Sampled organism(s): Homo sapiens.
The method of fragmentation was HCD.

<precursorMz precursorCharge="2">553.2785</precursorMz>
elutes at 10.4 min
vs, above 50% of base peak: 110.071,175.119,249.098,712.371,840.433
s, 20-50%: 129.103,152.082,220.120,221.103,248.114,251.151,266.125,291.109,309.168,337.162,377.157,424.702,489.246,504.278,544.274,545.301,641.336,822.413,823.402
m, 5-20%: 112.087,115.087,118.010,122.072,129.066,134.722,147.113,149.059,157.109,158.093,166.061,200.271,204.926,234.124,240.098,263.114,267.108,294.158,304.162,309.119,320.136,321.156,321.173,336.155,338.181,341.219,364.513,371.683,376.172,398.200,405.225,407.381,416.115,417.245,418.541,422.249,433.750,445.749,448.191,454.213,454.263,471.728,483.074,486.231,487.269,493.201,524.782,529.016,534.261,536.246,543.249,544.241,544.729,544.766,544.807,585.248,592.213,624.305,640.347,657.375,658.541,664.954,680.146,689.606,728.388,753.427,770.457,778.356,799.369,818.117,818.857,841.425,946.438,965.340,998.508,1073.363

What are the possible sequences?
- QHQAHSLER [0.99]

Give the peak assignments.
110.071 → imm H
112.087 → imm R-NH3
157.109 → y1-H2O
158.093 → y1-NH3
175.119 → y1
248.114 → b2-H2O
249.098 → b2-NH3
266.125 → b2
304.162 → y2
321.173 → y5^2+
336.155 → b6-H2O^2+
337.162 → internal-HQA
338.181 → internal-HSL
376.172 → b3-H2O
377.157 → b3-NH3
417.245 → y3
448.191 → b4-NH3
489.246 → y8^2+
504.278 → y4
544.274 → parent-H2O^2+
544.766 → parent-NH3^2+
585.248 → b5-NH3
624.305 → y5-NH3
641.336 → y5
712.371 → y6
823.402 → y7-NH3
840.433 → y7

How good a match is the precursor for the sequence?
Computed m/z 553.2785, giving 0.0 ppm error.

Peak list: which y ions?
y1, y2, y3, y4, y5, y6, y7 and y8.

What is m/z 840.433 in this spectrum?
The m/z 840.433 peak is y7, meaning the last 7 residues (QAHSLER), charge 1+.